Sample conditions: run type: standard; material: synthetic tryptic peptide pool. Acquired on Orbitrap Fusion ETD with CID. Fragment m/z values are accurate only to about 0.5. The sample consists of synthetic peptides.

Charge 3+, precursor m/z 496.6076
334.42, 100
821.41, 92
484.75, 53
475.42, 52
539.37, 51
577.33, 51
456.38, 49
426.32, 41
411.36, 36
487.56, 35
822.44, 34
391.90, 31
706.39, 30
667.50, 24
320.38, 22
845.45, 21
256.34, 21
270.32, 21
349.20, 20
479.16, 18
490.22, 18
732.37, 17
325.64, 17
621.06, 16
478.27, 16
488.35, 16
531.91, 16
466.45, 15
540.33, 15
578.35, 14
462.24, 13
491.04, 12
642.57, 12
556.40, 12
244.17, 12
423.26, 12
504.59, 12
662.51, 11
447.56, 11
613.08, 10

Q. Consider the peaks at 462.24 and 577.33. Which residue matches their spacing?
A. For a gap of 115.09, the match is aspartate (D), with residue mass 115.03.

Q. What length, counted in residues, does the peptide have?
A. It contains 13 residues.

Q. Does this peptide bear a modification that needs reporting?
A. No.

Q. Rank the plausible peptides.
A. {"ARVVLQDEDITTK": "firm"}

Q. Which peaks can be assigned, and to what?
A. 270.32 = b5++, 334.42 = b6++, 349.20 = y3, 391.90 = b7++, 411.36 = y7++, 426.32 = b4, 456.38 = b8++, 462.24 = y4, 475.42 = y8++, 531.91 = y9++, 539.37 = b5, 540.33 = b5 13C, 577.33 = y5, 578.35 = y5 13C, 621.06 = b11++, 662.51 = b12-H2O++, 667.50 = b6, 706.39 = y6, 821.41 = y7, 822.44 = y7 13C

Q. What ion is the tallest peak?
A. Ion b6++ is the peak at m/z 334.42: the first 6 residues (ARVVLQ), charge 2+.

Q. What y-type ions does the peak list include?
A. y3, y4, y5, y6, y7, y8 and y9.

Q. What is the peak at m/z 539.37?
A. The ion observed at m/z 539.37 is b5. It represents the first 5 residues (ARVVL), charge 1+.